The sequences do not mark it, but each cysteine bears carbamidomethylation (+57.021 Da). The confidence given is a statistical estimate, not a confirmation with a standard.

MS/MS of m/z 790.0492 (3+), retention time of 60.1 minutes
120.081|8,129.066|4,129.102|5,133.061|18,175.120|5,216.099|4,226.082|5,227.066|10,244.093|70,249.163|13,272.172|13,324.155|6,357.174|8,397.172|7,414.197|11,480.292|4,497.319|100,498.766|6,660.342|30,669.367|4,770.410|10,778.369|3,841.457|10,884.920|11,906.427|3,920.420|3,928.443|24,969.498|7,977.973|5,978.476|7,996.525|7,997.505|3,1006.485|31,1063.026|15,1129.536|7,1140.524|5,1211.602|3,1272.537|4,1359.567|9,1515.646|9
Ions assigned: -
Best hit: no confident match
Neutral mass: 2367.126 Da

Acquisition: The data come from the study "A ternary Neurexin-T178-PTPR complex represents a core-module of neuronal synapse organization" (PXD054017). The study covers Mus musculus and Rattus norvegicus. Protein cleavage by trypsin.